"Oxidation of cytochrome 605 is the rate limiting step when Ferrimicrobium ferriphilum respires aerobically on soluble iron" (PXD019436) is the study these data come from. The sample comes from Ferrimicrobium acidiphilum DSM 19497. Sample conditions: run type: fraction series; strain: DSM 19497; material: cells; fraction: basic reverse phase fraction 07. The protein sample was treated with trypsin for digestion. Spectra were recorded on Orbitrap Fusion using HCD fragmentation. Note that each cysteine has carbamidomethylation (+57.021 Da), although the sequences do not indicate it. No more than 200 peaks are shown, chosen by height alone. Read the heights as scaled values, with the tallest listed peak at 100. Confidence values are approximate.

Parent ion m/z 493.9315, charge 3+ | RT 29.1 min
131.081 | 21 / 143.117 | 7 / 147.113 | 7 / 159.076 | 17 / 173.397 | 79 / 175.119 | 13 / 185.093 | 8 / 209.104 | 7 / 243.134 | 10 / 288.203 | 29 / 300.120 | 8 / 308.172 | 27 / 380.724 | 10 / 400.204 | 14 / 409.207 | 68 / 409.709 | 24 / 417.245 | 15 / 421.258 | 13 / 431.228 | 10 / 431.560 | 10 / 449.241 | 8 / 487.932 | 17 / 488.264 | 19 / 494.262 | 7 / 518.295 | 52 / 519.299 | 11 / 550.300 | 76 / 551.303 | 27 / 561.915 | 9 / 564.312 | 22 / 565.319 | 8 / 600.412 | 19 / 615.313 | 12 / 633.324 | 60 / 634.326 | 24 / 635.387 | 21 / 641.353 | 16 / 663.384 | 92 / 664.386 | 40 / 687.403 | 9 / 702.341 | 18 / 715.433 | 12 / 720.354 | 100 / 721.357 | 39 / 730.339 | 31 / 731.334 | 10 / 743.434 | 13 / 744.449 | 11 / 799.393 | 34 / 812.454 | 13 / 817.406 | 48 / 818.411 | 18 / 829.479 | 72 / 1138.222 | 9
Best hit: VAHIELPSDTELR (0.99)
PTMs: none
Chemical formula: C64H106N18O22
Monoisotopic mass: 1478.7729 Da
Bond coverage: 10 of 12
Organism: Ferrimicrobium acidiphilum
Peak annotations: 143.117 a2, 175.119 y1, 185.093 int. PS, 209.104 int. AH, 243.134 int. IE, 288.203 y2, 300.120 int. PSD, 308.172 b3, 380.724 b7(2+), 400.204 y7-H2O(2+), 409.207 y7(2+), 409.709 y7(2+) M+1, 417.245 y3, 421.258 b4, 487.932 precursor-H2O(3+), 488.264 precursor-NH3(3+), 518.295 y4, 519.299 y4 M+1, 550.300 b5, 551.303 b5 M+1, 615.313 y5-H2O, 633.324 y5, 634.326 y5 M+1, 635.387 a6, 663.384 b6, 664.386 b6 M+1, 702.341 y6-H2O, 720.354 y6, 721.357 y6 M+1, 799.393 y7-H2O, 817.406 y7, 818.411 y7 M+1